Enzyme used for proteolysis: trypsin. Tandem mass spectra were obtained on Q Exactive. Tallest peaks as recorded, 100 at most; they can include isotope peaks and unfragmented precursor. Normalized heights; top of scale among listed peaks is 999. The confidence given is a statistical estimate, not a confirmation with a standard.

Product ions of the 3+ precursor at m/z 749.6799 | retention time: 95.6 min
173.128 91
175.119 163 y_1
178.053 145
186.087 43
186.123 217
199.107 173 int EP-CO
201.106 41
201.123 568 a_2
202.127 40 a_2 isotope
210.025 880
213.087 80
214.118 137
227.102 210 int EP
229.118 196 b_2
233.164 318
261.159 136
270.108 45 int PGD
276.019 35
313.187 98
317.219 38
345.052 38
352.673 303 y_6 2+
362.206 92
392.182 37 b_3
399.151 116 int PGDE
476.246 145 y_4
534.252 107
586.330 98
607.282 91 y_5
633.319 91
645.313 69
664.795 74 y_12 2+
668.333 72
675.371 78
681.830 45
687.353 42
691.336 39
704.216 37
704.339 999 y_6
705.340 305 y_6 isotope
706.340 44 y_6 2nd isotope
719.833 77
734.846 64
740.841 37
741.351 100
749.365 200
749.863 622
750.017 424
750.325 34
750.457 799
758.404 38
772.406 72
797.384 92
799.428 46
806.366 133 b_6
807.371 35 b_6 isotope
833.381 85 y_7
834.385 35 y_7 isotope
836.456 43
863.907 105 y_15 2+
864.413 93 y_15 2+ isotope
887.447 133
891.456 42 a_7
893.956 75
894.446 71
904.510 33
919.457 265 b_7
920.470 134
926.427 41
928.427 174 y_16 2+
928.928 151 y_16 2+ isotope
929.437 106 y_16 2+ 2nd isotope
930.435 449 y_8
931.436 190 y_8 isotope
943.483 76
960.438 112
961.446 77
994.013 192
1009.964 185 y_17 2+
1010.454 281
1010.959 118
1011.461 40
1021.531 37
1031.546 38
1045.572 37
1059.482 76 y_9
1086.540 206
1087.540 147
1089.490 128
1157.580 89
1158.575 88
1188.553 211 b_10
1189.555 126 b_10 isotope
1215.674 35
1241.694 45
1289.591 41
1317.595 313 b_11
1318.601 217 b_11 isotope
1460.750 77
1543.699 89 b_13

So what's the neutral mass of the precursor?
(m/z − 1.00728) × 3 = 2246.018 Da.

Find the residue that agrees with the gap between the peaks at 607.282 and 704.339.
Gap 97.057: proline (P), residue mass 97.053.

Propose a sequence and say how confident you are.
DLYEERLPGDEPEPMSVDR
Match probability: 99%
Likely interfering peptide: FITVANVESKAPENIVSGNEK, 3+, precursor 749.39. Ions: b_2 (261.159) | b_3 (362.206) | y_5 (534.252) | y_6 (633.319) | y_10 (1086.540) | y_11 (1157.580)